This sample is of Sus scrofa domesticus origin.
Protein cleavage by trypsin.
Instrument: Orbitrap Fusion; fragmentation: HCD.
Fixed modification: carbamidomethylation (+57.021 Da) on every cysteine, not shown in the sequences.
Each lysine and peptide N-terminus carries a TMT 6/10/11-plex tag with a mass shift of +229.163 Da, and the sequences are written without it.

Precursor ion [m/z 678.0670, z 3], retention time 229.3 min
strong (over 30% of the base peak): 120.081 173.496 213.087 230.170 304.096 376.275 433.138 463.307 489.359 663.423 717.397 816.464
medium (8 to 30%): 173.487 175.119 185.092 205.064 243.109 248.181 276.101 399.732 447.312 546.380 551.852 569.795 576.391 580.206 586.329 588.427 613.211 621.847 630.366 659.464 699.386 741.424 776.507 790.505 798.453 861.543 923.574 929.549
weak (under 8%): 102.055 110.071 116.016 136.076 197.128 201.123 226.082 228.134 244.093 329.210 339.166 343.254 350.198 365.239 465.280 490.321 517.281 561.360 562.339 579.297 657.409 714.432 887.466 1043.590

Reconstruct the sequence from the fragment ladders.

The 3+ precursor ion, m/z 678.0670, has neutral mass 2031.179 Da.

y ladder, read from the C-terminal end, beginning with water plus a proton (19.018):
y1 376.275: +357.257 = K(+229.16)
y2 489.359: +113.084 = L/I
y3 588.427: +99.068 = V
y4 659.464: +71.037 = A
y5 790.505: +131.041 = M
y6 861.543: +71.038 = A
MH+ - last y ion: 1170.64 = a gap, left open

b series, read from the N-terminus, starting from a proton (1.007):
b? 517.281: +516.274 = a gap that may be T + W, after taking off the terminal +229.16 (this step gives no order)
b? 630.366: +113.085 = L/I
b? 717.397: +87.031 = S
b? 816.464: +99.067 = V
b? 929.549: +113.085 = L/I
b? 1043.590: +114.041 = N

Between the cleavages of b 1043.590 and y 861.543, by the precursor mass: 128.06 = Q

Putting the steps together: (516.274 Da)LSVLNQAMAVLK. This is not a full sequence. Leu and Ile weigh the same, so both are written L.

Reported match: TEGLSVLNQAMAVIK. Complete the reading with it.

- (tmt)-TEG: calculated 516.275, observed 516.274
Calculated mass 2031.180 Da; observed 2031.179 Da.

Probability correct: 0.99
Fragment annotation:
- 102.055: immonium E
- 230.170: intact tag
- 376.275: y1
- 489.359: y2
- 517.281: b3
- 588.427: y3
- 630.366: b4
- 659.464: y4
- 699.386: b5-H2O
- 717.397: b5
- 790.505: y5
- 798.453: b6-H2O
- 816.464: b6
- 861.543: y6
- 929.549: b7
- 1043.590: b8